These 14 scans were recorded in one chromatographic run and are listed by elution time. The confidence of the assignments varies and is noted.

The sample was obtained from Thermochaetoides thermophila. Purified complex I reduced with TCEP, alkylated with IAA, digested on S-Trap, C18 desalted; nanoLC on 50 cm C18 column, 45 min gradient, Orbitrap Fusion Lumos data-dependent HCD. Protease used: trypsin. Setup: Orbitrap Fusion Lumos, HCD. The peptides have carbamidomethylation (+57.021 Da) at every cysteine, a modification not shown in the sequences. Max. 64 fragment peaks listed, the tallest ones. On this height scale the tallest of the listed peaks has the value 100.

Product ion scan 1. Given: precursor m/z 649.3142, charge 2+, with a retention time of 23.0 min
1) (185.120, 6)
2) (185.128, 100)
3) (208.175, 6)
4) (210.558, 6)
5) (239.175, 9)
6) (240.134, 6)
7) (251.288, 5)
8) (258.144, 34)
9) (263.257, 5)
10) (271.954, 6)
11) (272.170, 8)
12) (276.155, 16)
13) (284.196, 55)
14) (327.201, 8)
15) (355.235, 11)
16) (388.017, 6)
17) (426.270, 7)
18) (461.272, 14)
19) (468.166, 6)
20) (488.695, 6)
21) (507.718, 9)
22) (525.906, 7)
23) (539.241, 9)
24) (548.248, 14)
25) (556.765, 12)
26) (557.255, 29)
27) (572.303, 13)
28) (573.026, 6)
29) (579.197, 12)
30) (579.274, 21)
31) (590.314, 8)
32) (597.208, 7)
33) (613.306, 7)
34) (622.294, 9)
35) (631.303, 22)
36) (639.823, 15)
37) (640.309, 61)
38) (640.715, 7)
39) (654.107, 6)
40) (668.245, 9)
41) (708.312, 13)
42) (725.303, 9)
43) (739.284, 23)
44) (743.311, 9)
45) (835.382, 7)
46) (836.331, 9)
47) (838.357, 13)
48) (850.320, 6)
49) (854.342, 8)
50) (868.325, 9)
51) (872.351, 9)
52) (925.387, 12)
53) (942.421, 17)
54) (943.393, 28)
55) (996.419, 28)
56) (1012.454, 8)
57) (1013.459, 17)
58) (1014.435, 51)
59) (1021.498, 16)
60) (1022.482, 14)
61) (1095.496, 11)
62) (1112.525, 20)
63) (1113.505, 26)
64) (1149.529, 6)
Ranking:
  ALVAAEEEGKEK, carrying an aluminium ion in place of three protons (+23.958 Da) at an undetermined site, probability 90%
From protein: NADH-ubiquinone oxidoreductase-like protein (CTHT_0063510, G0SEF0)
Measured neutral mass: 1296.614 Da
Fragment ions: b2 = 185.128 | y2-18 = 258.144 | y2 = 276.155 | b3 = 284.196 | b4 = 355.235 | b5 = 426.270 | y4 = 461.272 | internal E[Cation:Al]EGK = 468.166 | y9^2 = 507.718 | y10-18^2 = 548.248 | y10^2 = 557.255 | y5-18 = 572.303 | y5 = 590.314 | precursor-18^2 = 640.309 | b7 = 708.312 | y6-18 = 725.303 | y6 = 743.311 | y7-18 = 854.342 | y7 = 872.351 | y8-18 = 925.387 | y8 = 943.393 | y9-18 = 996.419 | y9 = 1014.435 | b10 = 1022.482 | y10-18 = 1095.496 | y10 = 1113.505

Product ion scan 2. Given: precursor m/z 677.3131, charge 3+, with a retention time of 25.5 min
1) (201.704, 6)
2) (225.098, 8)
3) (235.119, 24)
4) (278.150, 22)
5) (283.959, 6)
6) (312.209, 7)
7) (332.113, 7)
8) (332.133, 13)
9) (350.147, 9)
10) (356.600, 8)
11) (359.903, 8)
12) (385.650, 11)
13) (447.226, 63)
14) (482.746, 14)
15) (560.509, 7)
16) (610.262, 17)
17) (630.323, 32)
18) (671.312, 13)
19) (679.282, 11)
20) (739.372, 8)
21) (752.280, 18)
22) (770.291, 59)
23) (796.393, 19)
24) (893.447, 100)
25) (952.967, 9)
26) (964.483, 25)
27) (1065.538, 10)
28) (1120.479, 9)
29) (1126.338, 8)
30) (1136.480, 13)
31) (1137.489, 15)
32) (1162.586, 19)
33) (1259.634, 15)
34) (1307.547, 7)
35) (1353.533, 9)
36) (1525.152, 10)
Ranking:
  HPDPYCPPTAPGGSKYER via the M+1 peak, probability 99%
Share of listed intensity explained: 76%
From protein: NADH dehydrogenase [ubiquinone] 1 beta subcomplex subunit 9 (CTHT_0048190, G0SAY0)
Measured neutral mass: 2028.917 Da (M+1 peak)
Fragment ions: b2 = 235.119 | b3-18 = 332.133 | b3 = 350.147 | b6^2 = 385.650 | y8^2 = 447.226 | y9^2 = 482.746 | b5 = 610.262 | y12^2 = 630.323 | y6 = 739.372 | b6-18 = 752.280 | b6 = 770.291 | y7 = 796.393 | y8 = 893.447 | y9 = 964.483 | y10 = 1065.538 | b10 = 1136.480 | b10 13C = 1137.489 | y11 = 1162.586 | y12 = 1259.634

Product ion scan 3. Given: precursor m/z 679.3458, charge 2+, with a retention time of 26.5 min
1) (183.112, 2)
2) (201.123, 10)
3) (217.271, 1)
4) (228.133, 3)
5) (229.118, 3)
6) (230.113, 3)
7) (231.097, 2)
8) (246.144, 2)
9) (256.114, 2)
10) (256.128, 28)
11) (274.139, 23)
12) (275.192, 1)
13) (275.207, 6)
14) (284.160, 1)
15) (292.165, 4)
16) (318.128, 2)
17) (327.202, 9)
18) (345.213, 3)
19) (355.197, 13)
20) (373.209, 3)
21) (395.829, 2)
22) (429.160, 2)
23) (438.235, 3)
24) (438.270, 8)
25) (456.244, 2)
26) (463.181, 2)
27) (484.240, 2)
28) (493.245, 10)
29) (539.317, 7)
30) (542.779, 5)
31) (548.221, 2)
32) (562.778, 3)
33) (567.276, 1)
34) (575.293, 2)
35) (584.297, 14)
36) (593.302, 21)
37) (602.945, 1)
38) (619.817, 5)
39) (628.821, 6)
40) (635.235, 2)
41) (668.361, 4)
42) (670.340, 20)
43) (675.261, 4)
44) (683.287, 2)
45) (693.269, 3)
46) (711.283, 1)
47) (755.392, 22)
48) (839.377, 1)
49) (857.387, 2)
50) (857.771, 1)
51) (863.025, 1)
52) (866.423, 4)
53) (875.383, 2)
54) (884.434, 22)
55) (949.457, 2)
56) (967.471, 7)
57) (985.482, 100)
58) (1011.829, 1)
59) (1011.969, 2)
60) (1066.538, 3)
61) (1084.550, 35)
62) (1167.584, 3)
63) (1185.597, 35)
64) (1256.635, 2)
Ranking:
  TATVTESETYKK, probability 99%
Share of listed intensity explained: 87%
From protein: Meiotic expression up-regulated protein 6 PH domain-containing protein (CTHT_0073550, G0SHV9)
Measured neutral mass: 1356.677 Da
Fragment ions: internal TV-18 = 183.112 | internal TV = 201.123 | internal TE = 231.097 | a3 = 246.144 | b3-18 = 256.128 | b3 = 274.139 | y2 = 275.207 | internal YK = 292.165 | internal TES = 318.128 | a4 = 345.213 | b4-18 = 355.197 | b4 = 373.209 | y3 = 438.270 | b5-18 = 456.244 | y8-18^2 = 484.240 | y8^2 = 493.245 | y4 = 539.317 | y9^2 = 542.779 | y10-18^2 = 584.297 | y10^2 = 593.302 | y11-18^2 = 619.817 | y11^2 = 628.821 | y5 = 668.361 | precursor-18^2 = 670.340 | y6 = 755.392 | y7-18 = 866.423 | y7 = 884.434 | y8-18 = 967.471 | y8 = 985.482 | y9-18 = 1066.538 | y9 = 1084.550 | y10-18 = 1167.584 | y10 = 1185.597 | y11 = 1256.635

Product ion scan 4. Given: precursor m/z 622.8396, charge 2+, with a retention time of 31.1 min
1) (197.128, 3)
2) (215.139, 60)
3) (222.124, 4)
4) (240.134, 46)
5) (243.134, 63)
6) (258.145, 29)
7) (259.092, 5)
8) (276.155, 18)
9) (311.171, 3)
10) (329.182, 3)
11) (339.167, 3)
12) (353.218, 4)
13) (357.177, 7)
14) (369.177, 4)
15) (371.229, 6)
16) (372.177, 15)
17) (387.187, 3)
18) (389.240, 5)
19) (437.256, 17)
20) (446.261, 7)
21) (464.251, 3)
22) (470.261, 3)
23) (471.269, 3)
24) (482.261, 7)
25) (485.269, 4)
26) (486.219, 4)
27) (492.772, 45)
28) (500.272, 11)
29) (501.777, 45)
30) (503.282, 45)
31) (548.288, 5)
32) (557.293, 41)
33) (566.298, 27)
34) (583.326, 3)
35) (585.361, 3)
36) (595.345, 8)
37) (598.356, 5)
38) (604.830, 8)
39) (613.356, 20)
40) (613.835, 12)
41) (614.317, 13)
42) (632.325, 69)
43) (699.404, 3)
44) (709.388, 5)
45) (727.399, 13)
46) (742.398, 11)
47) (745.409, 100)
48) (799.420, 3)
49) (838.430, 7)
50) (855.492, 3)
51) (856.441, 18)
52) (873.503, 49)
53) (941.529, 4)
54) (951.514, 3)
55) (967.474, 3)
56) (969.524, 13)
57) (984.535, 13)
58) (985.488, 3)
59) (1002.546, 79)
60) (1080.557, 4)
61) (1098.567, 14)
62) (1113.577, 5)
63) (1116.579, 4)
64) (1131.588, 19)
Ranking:
  LEEKIEGGLEK, probability 99%
Share of listed intensity explained: 88%
From protein: NADH-ubiquinone oxidoreductase-like protein (CTHT_0029890, G0S8H4)
Measured neutral mass: 1243.665 Da
Fragment ions: a2 = 215.139 | b2 = 243.134 | y2-18 = 258.145 | internal EE = 259.092 | y2 = 276.155 | internal IEGG = 357.177 | internal EEK-18 = 369.177 | y3-18 = 371.229 | b3 = 372.177 | internal EEK = 387.187 | y3 = 389.240 | y8^2 = 437.256 | y4 = 446.261 | b4-18 = 482.261 | b9^2 = 485.269 | y9-18^2 = 492.772 | b4 = 500.272 | y9^2 = 501.777 | y5 = 503.282 | y10-18^2 = 557.293 | y10^2 = 566.298 | a5 = 585.361 | b5-18 = 595.345 | b5 = 613.356 | precursor-18^2 = 613.835 | y6 = 632.325 | y7-18 = 727.399 | b6 = 742.398 | y7 = 745.409 | b7 = 799.420 | b8-18 = 838.430 | y8-18 = 855.492 | b8 = 856.441 | y8 = 873.503 | a9 = 941.529 | b9-18 = 951.514 | b9 = 969.524 | y9-18 = 984.535 | y9 = 1002.546 | b10-18 = 1080.557 | b10 = 1098.567 | y10-18 = 1113.577 | y10 = 1131.588

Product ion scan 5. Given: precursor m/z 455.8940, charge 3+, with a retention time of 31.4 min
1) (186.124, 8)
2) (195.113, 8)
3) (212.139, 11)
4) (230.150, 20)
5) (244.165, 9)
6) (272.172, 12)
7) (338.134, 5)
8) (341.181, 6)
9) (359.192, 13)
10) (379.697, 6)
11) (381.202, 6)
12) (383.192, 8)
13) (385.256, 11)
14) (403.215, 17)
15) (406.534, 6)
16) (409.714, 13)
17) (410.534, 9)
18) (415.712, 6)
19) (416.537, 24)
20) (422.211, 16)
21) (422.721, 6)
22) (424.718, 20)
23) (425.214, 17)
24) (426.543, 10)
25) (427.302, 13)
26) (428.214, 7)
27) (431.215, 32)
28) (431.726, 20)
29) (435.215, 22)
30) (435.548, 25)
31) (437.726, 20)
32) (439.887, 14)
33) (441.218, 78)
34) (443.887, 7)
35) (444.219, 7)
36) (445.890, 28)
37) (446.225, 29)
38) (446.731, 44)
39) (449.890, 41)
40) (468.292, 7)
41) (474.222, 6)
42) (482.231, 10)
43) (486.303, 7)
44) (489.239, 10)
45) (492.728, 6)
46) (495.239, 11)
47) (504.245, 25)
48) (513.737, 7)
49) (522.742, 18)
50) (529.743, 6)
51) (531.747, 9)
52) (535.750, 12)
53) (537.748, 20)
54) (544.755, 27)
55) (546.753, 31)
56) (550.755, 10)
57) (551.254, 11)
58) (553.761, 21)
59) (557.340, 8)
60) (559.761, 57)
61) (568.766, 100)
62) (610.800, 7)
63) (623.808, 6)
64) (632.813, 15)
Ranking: no reliable match
Measured neutral mass: 1364.660 Da

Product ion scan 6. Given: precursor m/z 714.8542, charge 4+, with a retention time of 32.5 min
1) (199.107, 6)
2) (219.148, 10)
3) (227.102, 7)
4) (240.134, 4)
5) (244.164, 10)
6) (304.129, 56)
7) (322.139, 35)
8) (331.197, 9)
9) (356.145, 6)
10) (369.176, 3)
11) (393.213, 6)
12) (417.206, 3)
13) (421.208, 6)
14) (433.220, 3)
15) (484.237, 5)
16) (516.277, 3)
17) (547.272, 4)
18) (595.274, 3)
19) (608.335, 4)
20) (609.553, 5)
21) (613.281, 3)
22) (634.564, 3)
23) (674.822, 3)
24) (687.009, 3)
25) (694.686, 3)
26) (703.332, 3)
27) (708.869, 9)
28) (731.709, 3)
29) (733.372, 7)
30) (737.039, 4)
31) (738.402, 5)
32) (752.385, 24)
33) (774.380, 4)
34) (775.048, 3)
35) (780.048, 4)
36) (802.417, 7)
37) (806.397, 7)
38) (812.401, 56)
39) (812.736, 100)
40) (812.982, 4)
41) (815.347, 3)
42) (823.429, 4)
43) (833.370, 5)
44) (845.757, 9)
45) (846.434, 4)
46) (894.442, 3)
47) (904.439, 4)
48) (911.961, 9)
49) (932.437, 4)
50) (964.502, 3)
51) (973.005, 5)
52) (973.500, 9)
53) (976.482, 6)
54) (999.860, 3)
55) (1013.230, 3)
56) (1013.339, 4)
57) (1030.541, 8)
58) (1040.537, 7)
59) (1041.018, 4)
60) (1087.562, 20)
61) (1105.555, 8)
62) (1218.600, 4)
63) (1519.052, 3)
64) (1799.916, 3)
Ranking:
  SSFVPEEKEGYVSGGSKGPSLSVTDSPK via the M+1 peak, probability 99%
Share of listed intensity explained: 73%
From protein: Putative lipid-binding protein (CTHT_0056130, G0SC68)
Measured neutral mass: 2855.388 Da (M+1 peak)
Fragment ions: internal PE-28 = 199.107 | internal PE = 227.102 | y2 = 244.164 | b3-18 = 304.129 | b3 = 322.139 | y3 = 331.197 | internal PEE = 356.145 | a4 = 393.213 | b4 = 421.208 | internal PEEK = 484.237 | y5 = 547.272 | y12^2 = 608.335 | internal PEEKE = 613.281 | y15^2 = 708.869 | y7 = 733.372 | y22^3 = 737.039 | y16^2 = 752.385 | y23^3 = 780.048 | y24^3 = 812.401 | y24^3 13C = 812.736 | y26^3 = 894.442 | b8 = 904.439 | y19^2 = 911.961 | y20^2 = 976.482 | y10 = 1030.541 | y21^2 = 1040.537 | y11 = 1087.562

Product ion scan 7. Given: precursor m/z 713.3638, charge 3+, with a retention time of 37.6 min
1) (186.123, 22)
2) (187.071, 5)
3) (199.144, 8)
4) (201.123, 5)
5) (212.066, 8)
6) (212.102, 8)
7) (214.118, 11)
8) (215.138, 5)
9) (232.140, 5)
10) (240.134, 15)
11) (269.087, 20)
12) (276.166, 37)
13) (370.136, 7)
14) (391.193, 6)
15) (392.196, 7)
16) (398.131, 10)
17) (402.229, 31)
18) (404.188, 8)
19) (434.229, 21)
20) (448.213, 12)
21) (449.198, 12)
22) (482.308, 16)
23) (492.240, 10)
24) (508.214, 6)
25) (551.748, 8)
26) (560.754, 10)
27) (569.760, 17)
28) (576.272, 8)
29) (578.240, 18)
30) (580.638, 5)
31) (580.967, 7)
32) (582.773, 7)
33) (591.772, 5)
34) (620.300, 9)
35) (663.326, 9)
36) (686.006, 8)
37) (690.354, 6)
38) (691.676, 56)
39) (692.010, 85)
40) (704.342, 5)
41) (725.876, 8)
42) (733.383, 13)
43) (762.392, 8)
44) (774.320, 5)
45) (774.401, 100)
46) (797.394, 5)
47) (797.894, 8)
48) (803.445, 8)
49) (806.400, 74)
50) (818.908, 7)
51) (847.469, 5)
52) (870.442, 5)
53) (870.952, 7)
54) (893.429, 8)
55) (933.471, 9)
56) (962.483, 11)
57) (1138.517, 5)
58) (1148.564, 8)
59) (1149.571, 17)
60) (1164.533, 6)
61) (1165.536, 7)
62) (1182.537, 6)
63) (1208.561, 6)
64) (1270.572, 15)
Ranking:
  NVSSLTGTKDLQMVNITCR via the M+1 peak, probability 75%
Measured neutral mass: 2137.070 Da (M+1 peak)
Fragment ions: a2 = 186.123 | b2 = 214.118 | y5 = 663.326 | y6 = 762.392 | y14^2 = 818.908 | y7 = 893.429 | y17^2 = 962.483

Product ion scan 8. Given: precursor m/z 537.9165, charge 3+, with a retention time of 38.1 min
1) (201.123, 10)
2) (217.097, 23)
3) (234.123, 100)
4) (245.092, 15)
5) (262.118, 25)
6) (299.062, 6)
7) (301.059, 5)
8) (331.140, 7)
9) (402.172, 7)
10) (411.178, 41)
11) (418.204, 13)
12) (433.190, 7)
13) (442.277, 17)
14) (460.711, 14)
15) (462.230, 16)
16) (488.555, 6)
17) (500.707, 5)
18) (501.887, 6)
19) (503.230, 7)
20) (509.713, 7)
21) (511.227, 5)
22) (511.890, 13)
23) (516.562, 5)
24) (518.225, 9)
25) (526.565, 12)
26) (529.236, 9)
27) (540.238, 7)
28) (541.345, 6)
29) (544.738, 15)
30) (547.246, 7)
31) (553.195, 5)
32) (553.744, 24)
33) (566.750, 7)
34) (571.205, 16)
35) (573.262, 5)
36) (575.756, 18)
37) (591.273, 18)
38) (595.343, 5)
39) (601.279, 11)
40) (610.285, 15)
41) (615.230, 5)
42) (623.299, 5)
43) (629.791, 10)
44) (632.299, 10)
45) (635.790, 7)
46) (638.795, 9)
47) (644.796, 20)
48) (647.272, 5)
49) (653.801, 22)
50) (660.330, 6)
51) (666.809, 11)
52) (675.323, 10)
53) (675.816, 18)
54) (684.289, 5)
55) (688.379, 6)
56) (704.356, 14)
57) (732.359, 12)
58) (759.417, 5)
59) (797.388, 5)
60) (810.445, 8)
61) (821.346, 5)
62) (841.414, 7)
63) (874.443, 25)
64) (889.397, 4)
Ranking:
  NFSLADVHIEGTER and an aluminium ion in place of three protons (+23.958 Da), position not fixed by the fragments, probability 90%
From protein: NADH dehydrogenase (Ubiquinone)-like protein (CTHT_0048740, G0SB35)
Measured neutral mass: 1610.728 Da
Fragment ions: a2 = 234.123 | b2-17 = 245.092 | b2 = 262.118 | b3-18 = 331.140 | b4 = 462.230 | y9^2 = 540.238 | b10-18^2 = 566.750 | y5-18 = 573.262 | b10^2 = 575.756 | y5 = 591.273 | y11-18^2 = 623.299 | y11^2 = 632.299 | y12-18^2 = 666.809 | y12^2 = 675.816 | y6 = 704.356 | y7 = 841.414

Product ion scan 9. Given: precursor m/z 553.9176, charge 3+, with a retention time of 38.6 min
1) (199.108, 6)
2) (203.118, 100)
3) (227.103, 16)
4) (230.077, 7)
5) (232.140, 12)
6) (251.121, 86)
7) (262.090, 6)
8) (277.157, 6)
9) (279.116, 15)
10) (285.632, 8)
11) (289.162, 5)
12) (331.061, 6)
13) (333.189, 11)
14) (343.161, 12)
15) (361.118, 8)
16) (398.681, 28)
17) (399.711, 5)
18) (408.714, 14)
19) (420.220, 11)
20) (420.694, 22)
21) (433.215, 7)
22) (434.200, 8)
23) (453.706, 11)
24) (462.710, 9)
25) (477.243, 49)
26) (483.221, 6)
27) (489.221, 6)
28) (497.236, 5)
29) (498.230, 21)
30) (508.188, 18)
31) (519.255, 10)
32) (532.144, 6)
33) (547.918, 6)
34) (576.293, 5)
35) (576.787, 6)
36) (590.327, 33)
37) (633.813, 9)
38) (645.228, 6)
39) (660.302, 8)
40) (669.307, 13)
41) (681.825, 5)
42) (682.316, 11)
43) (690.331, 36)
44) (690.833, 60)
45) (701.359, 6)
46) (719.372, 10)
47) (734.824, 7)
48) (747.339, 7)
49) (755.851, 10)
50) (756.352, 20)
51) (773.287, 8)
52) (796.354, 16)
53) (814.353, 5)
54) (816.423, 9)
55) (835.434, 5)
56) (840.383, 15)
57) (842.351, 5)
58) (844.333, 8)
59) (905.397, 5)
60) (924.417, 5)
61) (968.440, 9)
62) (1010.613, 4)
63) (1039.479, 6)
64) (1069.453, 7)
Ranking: unassigned
Measured neutral mass: 1658.731 Da

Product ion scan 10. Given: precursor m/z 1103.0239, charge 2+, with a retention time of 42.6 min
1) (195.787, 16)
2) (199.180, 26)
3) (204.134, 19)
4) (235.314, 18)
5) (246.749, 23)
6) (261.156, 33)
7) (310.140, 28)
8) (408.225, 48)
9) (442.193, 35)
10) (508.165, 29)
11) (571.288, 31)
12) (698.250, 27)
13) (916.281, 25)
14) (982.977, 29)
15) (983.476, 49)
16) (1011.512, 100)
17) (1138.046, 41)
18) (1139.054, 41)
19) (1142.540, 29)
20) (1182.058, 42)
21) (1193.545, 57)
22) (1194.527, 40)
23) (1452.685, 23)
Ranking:
  DLYDNDESKIPTIEYFGGK via the M+1 peak, probability 90%
Share of listed intensity explained: 32%
From protein: Fatty acid synthase subunit beta (CTHT_0037750, G0S867)
Measured neutral mass: 2204.033 Da (M+1 peak)
Fragment ions: y2 = 204.134 | y3 = 261.156 | y4 = 408.225 | internal YDND = 508.165 | y5 = 571.288 | y9 = 1011.512

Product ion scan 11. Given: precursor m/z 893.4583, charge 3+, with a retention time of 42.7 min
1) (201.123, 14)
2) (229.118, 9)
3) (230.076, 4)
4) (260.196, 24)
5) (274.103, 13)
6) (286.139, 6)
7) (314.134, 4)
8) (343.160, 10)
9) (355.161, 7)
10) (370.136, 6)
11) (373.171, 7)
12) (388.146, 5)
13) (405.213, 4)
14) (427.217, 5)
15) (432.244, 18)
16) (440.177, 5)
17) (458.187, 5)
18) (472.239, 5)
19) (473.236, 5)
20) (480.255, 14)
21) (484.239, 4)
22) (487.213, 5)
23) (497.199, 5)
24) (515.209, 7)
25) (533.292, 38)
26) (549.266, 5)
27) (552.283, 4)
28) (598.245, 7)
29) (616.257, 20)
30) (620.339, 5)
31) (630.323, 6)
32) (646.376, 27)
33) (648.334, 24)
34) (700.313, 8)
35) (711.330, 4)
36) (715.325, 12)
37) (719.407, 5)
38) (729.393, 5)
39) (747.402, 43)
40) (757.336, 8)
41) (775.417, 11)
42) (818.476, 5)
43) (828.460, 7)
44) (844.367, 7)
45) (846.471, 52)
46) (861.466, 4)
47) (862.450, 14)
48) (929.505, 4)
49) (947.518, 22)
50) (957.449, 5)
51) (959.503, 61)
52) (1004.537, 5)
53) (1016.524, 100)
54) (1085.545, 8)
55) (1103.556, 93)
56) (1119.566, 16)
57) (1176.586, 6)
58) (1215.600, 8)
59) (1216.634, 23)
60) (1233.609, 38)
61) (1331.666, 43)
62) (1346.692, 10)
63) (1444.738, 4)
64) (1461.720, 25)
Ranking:
  KFEGSVVVTGDGGIDLSGPSEITGDLK via the M+1 peak, probability 99%
Share of listed intensity explained: 86%
From protein: Putative cell wall protein (CTHT_0063570, G0SEF6)
Measured neutral mass: 2677.353 Da (M+1 peak)
Fragment ions: internal VT = 201.123 | internal ID = 229.118 | internal GDG = 230.076 | y2 = 260.196 | internal EGS = 274.103 | internal GID = 286.139 | internal PSE = 314.134 | internal DGGI = 343.160 | internal EGSV = 373.171 | b3 = 405.213 | internal PSEI = 427.217 | y4 = 432.244 | y9^2 = 480.255 | y5 = 533.292 | b5 = 549.266 | y11^2 = 552.283 | a6 = 620.339 | b6-18 = 630.323 | y6 = 646.376 | b6 = 648.334 | a7 = 719.407 | b7-18 = 729.393 | b7 = 747.402 | y7 = 775.417 | a8 = 818.476 | b8-18 = 828.460 | b8 = 846.471 | y8 = 862.450 | b9-18 = 929.505 | b9 = 947.518 | y9 = 959.503 | b10 = 1004.537 | y10 = 1016.524 | y11-18 = 1085.545 | y11 = 1103.556 | b11 = 1119.566 | b12 = 1176.586 | b13-18 = 1215.600 | y12 = 1216.634 | b13 = 1233.609 | y13 = 1331.666 | b14 = 1346.692 | y14 = 1444.738 | b15 = 1461.720

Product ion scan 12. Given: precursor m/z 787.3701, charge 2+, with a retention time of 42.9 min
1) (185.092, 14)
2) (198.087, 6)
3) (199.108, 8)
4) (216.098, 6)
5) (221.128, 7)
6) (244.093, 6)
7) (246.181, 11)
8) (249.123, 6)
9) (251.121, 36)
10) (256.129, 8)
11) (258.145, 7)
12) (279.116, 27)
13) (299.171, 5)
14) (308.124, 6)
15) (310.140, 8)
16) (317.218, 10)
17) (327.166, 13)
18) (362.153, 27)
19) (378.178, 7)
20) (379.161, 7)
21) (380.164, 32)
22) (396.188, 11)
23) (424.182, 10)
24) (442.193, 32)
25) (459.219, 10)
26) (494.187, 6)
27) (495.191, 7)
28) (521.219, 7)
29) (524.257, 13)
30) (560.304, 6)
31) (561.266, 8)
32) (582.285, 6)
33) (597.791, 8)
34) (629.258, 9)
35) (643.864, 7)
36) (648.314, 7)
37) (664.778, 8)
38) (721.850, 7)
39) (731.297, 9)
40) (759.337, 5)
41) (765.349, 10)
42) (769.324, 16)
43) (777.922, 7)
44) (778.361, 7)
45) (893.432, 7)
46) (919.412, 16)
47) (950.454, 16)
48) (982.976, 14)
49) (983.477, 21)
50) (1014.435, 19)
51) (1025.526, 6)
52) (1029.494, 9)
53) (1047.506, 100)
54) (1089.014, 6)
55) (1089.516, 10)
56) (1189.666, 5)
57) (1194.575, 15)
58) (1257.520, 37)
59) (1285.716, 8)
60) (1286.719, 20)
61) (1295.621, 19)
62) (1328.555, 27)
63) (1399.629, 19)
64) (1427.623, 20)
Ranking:
  MFTFPGPVDQDAVK with a sodium ion in place of a proton (+21.982 Da); the site is not settled, probability 90%
From protein: Putative heat shock protein (CTHT_0042100, G0SAF6)
Measured neutral mass: 1572.726 Da
Fragment ions: internal QD-28 = 216.098 | internal FT-28 = 221.128 | internal QD = 244.093 | y2 = 246.181 | internal FT = 249.123 | a2 = 251.121 | b2 = 279.116 | y3 = 317.218 | b3-18 = 362.153 | internal FTF-18 = 378.178 | b3 = 380.164 | internal FTF = 396.188 | y10^2 = 524.257 | y5 = 560.304 | y11^2 = 597.791 | y12^2 = 648.314 | y13^2 = 721.850 | b7 = 778.361 | y8 = 893.432 | y9 = 950.454 | b9 = 1014.435 | y10-18 = 1029.494 | y10 = 1047.506 | y11 = 1194.575 | b11 = 1257.520 | y12 = 1295.621 | b12 = 1328.555 | a13 = 1399.629 | b13 = 1427.623

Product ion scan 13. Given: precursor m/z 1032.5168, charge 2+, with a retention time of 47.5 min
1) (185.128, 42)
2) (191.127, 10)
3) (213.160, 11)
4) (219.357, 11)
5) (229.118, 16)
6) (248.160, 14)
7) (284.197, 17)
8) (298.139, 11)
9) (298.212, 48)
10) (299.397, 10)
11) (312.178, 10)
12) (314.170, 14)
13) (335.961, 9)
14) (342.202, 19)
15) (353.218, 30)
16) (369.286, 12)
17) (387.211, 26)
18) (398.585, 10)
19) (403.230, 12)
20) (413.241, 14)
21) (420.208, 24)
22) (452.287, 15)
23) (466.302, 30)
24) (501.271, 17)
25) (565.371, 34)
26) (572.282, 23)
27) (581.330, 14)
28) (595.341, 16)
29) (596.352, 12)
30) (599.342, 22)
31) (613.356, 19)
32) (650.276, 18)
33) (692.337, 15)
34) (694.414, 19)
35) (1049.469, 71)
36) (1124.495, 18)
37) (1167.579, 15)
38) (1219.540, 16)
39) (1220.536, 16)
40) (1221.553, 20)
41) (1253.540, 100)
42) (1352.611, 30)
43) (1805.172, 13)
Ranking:
  LALVESVVPEGYDAW[Dioxidation]VER, probability 40%
Measured neutral mass: 2063.019 Da
Fragment ions: b2 = 185.128 | internal ALV = 284.197 | b3 = 298.212 | internal LVE = 342.202 | y3 = 403.230 | internal ALVE = 413.241 | b6-18 = 595.341 | b6 = 613.356 | y5 = 692.337 | b7-18 = 694.414 | y10 = 1253.540 | y11 = 1352.611

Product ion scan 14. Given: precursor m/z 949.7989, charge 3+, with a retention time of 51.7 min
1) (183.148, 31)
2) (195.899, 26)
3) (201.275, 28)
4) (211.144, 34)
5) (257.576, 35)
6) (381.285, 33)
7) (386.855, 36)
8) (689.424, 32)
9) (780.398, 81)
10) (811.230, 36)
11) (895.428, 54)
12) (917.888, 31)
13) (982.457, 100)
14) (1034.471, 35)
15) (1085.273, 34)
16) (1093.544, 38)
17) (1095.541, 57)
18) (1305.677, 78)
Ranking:
  EGLVFSTSGPYQEFPILSN[Deamidated]GQIYSGR, probability 60%
Measured neutral mass: 2846.375 Da
Fragment ions: internal PI-28 = 183.148 | internal PI = 211.144 | y7 = 780.398 | y8 = 895.428 | y9 = 982.457 | y10 = 1095.541 | y12 = 1305.677